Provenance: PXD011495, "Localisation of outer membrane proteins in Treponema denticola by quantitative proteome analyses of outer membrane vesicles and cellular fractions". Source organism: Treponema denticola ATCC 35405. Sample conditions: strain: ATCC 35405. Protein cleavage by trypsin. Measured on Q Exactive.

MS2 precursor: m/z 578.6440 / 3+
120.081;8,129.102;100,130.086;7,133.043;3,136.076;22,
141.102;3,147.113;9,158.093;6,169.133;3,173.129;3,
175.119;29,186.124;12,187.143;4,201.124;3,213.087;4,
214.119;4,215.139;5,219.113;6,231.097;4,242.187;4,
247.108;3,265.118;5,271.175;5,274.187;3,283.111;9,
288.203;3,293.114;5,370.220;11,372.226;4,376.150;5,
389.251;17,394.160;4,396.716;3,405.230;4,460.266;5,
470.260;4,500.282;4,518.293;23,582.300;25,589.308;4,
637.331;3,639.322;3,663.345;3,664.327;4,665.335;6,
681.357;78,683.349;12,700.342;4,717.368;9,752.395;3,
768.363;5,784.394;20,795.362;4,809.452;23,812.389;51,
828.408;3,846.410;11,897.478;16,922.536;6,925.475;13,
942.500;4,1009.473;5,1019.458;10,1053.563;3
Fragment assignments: 136.076 -> Y immonium, 158.093 -> y1-NH3, 175.119 -> y1, 186.124 -> a2, 187.143 -> int TL-CO, 213.087 -> int PD, 214.119 -> b2, 215.139 -> int TL, 231.097 -> int TE, 242.187 -> int LK, 265.118 -> int YE-CO, 271.175 -> y2-NH3, 288.203 -> y2, 293.114 -> int YE, 370.220 -> b3, 372.226 -> y3-NH3, 376.150 -> int YET-H2O, 389.251 -> y3, 394.160 -> int YET, 396.716 -> y6-NH3²⁺, 405.230 -> y6²⁺, 500.282 -> y4-H2O, 518.293 -> y4, 582.300 -> b5, 663.345 -> y5-H2O, 664.327 -> y5-NH3, 665.335 -> b6-H2O, 681.357 -> y5, 683.349 -> b6, 752.395 -> y12-NH3²⁺, 784.394 -> a7, 795.362 -> b7-NH3, 809.452 -> y6, 812.389 -> b7, 897.478 -> a8, 922.536 -> y7, 925.475 -> b8, 1053.563 -> b9
Likeliest peptide: NVRPDTELKYETLR - firm
Calculated mass: 1732.9108 Da
Explained intensity: 67%
Taxon: Treponema denticola
Precursor neutral mass: 1732.910 Da
Probably mixed in: M[Oxidation]YEQEWVR, 2+, precursor 578.76. Ions: 274.187 -> y2, 460.266 -> y3, 589.308 -> y4, 717.368 -> y5, 846.410 -> y6, 1009.473 -> y7